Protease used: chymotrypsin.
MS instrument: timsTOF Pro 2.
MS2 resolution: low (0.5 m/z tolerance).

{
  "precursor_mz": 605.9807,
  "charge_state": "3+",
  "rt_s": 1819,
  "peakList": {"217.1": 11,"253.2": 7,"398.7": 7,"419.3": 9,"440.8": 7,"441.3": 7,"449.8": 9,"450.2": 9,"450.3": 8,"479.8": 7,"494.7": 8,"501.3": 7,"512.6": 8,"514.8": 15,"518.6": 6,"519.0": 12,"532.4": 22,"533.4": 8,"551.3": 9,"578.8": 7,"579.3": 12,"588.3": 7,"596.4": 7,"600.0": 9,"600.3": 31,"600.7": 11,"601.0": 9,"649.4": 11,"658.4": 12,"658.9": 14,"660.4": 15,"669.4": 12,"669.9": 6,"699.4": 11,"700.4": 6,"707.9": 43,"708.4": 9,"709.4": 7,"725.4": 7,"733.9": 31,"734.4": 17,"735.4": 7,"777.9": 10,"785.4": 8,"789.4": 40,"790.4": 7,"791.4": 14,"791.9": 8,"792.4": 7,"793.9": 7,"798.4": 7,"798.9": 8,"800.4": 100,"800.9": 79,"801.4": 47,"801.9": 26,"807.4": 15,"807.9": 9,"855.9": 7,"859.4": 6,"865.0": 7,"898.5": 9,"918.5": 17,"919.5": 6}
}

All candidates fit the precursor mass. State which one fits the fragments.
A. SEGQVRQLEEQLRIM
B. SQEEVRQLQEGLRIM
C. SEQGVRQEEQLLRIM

A: SEGQVRQLEEQLRIM. Ion matches (b and y): 16 for A, 6 for B and 10 for C.

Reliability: confident
Fragment ions:
800.4  y13²⁺
707.9  y11²⁺
789.4  y6
600.3  precursor-H2O³⁺
532.4  y4
918.5  y7
660.4  y5
791.4  y13-H2O²⁺
658.4  y10²⁺
519.0  b13³⁺
649.4  y10-H2O²⁺
217.1  b2
419.3  y3
449.8  b8²⁺
898.5  b8
533.4  y4 isotope
785.4  b7
440.8  b8-H2O²⁺
865.0  y14²⁺
578.8  b10²⁺
501.3  b5
790.4  y6 isotope
919.5  y7 isotope